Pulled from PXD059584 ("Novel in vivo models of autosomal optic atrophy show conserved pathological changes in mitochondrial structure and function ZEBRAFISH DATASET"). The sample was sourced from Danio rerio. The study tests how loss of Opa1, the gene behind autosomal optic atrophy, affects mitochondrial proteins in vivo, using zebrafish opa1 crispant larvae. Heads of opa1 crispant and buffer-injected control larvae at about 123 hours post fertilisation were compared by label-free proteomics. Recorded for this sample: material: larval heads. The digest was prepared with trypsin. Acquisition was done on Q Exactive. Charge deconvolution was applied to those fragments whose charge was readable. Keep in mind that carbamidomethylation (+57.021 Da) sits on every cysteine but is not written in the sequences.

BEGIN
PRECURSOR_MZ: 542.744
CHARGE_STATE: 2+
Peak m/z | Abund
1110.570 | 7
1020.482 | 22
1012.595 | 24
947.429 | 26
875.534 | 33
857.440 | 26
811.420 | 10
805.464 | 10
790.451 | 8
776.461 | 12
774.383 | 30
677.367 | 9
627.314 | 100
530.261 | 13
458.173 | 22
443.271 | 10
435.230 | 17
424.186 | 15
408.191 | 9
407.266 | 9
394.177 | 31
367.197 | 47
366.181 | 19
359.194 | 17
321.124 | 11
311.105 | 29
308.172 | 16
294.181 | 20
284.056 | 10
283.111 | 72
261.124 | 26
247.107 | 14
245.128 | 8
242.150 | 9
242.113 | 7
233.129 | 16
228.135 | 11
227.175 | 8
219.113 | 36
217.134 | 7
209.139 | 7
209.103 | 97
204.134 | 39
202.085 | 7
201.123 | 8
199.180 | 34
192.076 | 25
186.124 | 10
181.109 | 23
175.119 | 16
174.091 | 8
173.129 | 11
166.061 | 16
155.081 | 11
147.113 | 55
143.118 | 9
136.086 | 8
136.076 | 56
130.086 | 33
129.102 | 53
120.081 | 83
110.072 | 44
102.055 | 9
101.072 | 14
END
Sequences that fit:
1. M[+15.9949]YFPYYGK	0.99
Monoisotopic mass: 1083.4736 Da | Protein: Sodium/potassium-transporting ATPase subunit beta (atp1b3a, Q8QHI1) | Order not shown by the fragments: M1-Y2
Ions assigned: F immonium 120.081, y1-H2O 129.102, y1-NH3 130.086, Y immonium 136.076, y1 147.113, y2-H2O 186.124, y2 204.134, b2-CH4SO 247.107, a2 283.111, b2 311.105, y3 367.197, b3-CH4SO 394.177, internal-YFP 408.191, internal-PYY 424.186, b3 458.173, y4 530.261, y5 627.314, y6 774.383